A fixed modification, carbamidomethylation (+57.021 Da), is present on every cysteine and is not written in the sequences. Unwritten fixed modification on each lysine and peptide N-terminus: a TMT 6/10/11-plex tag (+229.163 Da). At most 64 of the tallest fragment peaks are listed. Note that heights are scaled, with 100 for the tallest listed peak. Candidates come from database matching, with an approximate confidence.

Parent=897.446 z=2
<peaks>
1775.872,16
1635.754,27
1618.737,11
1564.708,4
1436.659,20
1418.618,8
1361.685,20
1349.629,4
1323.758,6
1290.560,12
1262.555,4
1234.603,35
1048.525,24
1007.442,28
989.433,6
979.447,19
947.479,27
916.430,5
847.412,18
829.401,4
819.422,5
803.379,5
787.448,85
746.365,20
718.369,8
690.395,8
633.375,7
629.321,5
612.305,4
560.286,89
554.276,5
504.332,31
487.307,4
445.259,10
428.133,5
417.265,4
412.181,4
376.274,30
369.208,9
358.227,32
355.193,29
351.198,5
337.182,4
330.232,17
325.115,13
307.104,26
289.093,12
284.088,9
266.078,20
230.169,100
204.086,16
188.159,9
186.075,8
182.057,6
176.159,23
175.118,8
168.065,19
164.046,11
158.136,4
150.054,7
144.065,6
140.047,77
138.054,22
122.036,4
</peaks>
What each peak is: 376.274 [y1 +K]; 504.332 [y2 +Q]; 633.375 [y3 +E]; 690.395 [y4 +G]; 787.448 [y5 +P]; 947.479 [y6 +C]; 1048.525 [y7 +T]; 1234.603 [y8 +W]; 1349.629 [y9 +D]; 1436.659 [y10 +S]; 358.227 [b1 +Q]; 445.259 [b2 +S]; 560.286 [b3 +D]; 746.365 [b4 +W]; 847.412 [b5 +T]; 1007.442 [b6 +C]; 1290.560 [b9 +PGE]; 1418.618 [b10 +Q]; 487.307 [y2-17]; 829.401 [b5-18]; 989.433 [b6-18]; 330.232 [a1]; 417.265 [a2]; 718.369 [a4]; 819.422 [a5]; 979.447 [a6]; 1262.555 [a9]; 412.181 [internal PGEQ]; 230.169 [intact tag]
Possible sequences:
1) QSDWTCPGEQK, firm, 99%
Mods: only the fixed ones
Calculated monoisotopic mass: 1792.8820 Da
Intensity explained: 59%
Backbone bonds with an ion: 10 of 10
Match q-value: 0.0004
Observed mass: 1792.877 Da

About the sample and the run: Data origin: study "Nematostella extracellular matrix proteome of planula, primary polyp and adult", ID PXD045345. Biological source: Nematostella vectensis. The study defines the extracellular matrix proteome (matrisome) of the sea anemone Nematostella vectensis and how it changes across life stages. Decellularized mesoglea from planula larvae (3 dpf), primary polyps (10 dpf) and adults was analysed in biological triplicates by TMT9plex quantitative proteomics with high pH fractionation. Experimental condition: material: decellularized mesoglea (extracellular matrix). Proteolytic enzyme: trypsin. Instrument for these spectra: Q Exactive.